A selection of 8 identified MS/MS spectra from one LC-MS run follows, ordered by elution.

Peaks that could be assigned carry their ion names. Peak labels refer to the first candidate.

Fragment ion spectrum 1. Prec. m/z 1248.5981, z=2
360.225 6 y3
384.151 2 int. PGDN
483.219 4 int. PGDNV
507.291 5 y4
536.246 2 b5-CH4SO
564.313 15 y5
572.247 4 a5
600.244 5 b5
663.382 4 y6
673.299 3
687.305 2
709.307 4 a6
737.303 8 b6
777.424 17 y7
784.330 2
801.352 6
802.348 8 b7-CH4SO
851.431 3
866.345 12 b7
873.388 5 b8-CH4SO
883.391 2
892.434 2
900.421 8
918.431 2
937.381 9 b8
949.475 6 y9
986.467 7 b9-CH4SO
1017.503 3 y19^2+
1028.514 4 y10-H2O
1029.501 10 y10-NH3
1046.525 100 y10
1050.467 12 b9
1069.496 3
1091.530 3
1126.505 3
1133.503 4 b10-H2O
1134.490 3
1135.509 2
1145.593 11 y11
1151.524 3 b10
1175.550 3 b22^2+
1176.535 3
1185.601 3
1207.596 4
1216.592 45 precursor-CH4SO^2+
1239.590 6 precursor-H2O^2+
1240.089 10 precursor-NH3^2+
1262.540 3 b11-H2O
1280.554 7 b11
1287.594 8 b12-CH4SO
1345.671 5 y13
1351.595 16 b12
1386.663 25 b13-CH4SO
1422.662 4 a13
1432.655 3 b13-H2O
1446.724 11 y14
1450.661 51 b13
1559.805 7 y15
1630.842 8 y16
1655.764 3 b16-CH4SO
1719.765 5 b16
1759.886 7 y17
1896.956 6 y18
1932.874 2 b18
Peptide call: SVEM(+15.99)HHEALTEAVPGDNVGFNVK
How sure: 0.99
Elemental formula: C107H166N30O37S
Error: +2.6 ppm
Explained intensity: 90%
Cleavages seen: 17 of 22
Stretches of unproven order: S1-M4, G15-D16, N21-V22

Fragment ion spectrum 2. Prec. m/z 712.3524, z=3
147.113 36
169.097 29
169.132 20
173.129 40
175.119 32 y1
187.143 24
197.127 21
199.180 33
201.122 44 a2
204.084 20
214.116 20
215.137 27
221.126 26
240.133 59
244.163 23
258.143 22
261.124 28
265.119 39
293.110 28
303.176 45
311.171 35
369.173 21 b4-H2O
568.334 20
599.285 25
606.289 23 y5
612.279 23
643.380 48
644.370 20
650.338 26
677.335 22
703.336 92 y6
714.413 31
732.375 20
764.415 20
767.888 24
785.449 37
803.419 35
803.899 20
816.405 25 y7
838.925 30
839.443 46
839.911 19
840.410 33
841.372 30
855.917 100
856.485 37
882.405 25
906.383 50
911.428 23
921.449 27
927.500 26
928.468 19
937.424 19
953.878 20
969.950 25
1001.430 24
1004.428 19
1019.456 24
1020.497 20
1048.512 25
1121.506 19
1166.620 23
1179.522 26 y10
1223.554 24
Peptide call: EVTGASIQVASEM(+15.99)LPNSTER
How sure: 0.90
Elemental formula: C87H147N25O35S
Error: +6.6 ppm
Explained intensity: 14%
Cleavages seen: 5 of 19
Stretches of unproven order: E1-A10, S11-M13, N16-E19

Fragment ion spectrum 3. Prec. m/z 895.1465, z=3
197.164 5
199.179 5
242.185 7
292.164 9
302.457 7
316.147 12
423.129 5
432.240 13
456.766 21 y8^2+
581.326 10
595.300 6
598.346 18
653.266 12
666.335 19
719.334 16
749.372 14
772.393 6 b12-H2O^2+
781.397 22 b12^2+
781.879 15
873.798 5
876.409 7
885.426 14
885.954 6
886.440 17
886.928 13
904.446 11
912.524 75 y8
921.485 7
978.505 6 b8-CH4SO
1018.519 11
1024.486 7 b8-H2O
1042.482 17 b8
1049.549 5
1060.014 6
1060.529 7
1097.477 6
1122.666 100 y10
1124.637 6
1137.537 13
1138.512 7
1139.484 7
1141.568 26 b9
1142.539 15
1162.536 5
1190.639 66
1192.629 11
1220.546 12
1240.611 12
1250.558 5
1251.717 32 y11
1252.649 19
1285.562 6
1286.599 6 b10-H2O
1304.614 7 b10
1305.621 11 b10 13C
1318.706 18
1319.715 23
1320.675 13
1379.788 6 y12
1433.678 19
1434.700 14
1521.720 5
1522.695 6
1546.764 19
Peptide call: KM(+15.99)AQQYYLVYKEPIPTAQLVQR
How sure: 0.90
Elemental formula: C123H195N31O34S
Error: -1.0 ppm
Explained intensity: 37%
Cleavages seen: 6 of 21
Source protein: Proteasome subunit alpha type (100115262, A0A7M7G9N9)
Stretches of unproven order: K1-L8, P13-I14, P15-R22

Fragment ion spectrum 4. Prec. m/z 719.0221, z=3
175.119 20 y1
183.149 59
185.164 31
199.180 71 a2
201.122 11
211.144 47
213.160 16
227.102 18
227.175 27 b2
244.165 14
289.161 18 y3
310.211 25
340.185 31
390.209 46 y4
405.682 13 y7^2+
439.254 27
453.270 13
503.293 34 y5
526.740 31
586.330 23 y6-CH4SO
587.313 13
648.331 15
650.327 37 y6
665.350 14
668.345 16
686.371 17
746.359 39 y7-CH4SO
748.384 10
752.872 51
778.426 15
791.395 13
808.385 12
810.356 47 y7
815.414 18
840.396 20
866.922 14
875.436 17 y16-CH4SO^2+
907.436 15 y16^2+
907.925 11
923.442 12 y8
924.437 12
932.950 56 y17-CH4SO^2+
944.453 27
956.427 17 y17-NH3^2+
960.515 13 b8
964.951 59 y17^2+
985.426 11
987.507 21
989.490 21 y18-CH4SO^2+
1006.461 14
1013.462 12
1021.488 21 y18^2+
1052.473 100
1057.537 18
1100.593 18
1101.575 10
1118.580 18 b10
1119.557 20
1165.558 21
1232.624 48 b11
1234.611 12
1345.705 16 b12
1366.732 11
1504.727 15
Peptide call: ILDSIRFDTGNLC(+57.02)M(+15.99)ITGGR
How sure: 0.90
Elemental formula: C90H151N27O30S2
Error: -5.4 ppm
Explained intensity: 44%
Cleavages seen: 12 of 18
Source protein: 40S ribosomal protein S4 (100115802, A0A7M7G1B5)
Stretches of unproven order: S4-D8, T9-G10
Apparently also in the isolation window: IVPIVEPEILPDGDHDLQR [z=3] - b2 213.160, b3 310.211, y5 668.345, y7 840.396, y9 1052.473, y10 1165.558, y13 1504.727

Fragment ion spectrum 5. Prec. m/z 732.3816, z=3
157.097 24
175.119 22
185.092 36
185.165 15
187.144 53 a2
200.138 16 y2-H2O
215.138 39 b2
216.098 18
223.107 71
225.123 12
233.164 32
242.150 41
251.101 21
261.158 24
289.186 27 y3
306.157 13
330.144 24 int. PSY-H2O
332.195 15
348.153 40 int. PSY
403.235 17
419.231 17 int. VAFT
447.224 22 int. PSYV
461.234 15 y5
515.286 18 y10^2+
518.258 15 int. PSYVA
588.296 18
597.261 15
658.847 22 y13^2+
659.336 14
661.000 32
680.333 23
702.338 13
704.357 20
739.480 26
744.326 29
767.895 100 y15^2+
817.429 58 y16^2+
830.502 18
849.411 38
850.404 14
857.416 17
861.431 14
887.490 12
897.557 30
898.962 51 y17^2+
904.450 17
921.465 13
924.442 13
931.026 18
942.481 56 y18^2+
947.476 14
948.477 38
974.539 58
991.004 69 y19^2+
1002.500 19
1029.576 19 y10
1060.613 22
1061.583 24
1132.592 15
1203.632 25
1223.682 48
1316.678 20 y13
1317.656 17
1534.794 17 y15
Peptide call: ITPSYVAFTADGERLIGDAAK
How sure: 0.90
Elemental formula: C98H155N25O32
Error: -1.8 ppm
Explained intensity: 40%
Cleavages seen: 9 of 20
Source protein: Delta-aminolevulinic acid dehydratase (100120866, A0A7M7G5S9)
Stretches of unproven order: I1-T2, A7-F8, T9-D11, G12-I16, G17-D18, A19-K21

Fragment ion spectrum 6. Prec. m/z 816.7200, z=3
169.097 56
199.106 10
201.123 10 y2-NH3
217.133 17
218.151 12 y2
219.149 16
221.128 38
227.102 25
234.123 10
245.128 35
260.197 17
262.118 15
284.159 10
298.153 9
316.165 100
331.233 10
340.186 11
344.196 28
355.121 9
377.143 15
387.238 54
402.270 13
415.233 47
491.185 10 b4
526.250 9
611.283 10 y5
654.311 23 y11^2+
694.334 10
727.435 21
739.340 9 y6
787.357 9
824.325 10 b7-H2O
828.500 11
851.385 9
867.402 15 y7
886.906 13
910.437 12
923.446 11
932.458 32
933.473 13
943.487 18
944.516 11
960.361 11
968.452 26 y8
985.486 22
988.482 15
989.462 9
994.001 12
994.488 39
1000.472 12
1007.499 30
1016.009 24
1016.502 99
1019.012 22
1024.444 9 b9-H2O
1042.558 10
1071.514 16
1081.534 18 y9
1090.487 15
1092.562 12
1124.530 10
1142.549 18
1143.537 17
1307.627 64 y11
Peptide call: SM(+15.99)QQYSTLSVPELTQQMFDAK
How sure: 0.90
Elemental formula: C105H166N26O37S2
Error: +1.4 ppm
Explained intensity: 16%
Cleavages seen: 8 of 20
Source protein: Tubulin beta chain (100119733, A0A7M7GDN9)
Stretches of unproven order: S1-Q4, Y5-V10, P11-E12, M17-D19, A20-K21

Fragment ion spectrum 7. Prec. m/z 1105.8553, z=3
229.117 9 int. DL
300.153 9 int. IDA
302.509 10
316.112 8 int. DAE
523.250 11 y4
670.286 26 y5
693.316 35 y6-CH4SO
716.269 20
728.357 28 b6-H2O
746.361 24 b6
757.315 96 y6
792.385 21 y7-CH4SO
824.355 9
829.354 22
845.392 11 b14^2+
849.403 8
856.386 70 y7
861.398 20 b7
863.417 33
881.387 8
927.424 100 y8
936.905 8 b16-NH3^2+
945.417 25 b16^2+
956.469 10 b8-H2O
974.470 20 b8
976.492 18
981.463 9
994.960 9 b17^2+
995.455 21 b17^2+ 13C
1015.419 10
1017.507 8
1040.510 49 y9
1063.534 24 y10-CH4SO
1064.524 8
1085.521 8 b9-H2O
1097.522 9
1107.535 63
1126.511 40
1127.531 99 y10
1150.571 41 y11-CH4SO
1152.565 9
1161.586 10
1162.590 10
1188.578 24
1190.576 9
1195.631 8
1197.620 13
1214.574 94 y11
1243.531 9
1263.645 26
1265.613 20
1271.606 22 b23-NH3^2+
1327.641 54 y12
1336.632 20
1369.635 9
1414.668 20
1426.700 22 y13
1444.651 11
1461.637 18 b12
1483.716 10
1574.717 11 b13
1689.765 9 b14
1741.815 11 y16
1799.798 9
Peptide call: EKM(+15.99)DLIDLEDDQIDAEVLSSLAVSM(+15.99)DNFK
How sure: 0.99
Elemental formula: C140H227N33O55S2
Error: +0.6 ppm
Explained intensity: 67%
Cleavages seen: 16 of 28
Source protein: vesicle-fusing ATPase (A0A7M7G6V3)
Stretches of unproven order: E1-I6, E9-Q12, A15-E16, D26-K29

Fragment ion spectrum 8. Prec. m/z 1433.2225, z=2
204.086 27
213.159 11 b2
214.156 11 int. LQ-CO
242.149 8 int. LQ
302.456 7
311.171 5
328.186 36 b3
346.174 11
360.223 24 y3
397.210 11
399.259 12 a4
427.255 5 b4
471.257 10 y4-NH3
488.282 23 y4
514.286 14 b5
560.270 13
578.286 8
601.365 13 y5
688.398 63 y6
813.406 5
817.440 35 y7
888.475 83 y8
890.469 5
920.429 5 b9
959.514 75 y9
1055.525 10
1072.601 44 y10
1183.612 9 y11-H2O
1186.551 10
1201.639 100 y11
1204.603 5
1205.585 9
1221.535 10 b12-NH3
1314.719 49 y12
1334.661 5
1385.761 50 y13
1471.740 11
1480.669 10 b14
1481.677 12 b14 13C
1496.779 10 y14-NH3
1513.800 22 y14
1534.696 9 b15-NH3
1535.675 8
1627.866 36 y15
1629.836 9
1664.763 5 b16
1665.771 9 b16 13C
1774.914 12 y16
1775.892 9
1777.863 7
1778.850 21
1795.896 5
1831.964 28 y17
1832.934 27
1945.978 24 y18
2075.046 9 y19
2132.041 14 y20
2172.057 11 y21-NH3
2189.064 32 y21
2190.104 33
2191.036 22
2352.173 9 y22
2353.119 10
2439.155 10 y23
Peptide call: LVDVSYGGENGFNQAIELAAESLQNVK
How sure: 0.99
Elemental formula: C125H197N33O44
Error: +3.9 ppm
Explained intensity: 77%
Cleavages seen: 23 of 26
Source protein: Eukaryotic peptide chain release factor subunit 1 (100118208, A0A7M7H6Y0)
Stretches of unproven order: L1-V2, N25-K27

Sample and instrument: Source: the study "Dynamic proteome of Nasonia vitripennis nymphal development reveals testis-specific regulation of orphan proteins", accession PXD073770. In terms of species, the sample is from Nasonia vitripennis. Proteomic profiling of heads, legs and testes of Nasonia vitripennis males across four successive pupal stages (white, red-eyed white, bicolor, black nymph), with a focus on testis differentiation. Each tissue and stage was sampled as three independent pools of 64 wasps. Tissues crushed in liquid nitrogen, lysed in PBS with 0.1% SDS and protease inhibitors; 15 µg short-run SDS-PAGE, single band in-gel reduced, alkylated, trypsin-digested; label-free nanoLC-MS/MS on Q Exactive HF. The protein sample was treated with trypsin for digestion. Which instrument? Q Exactive HF.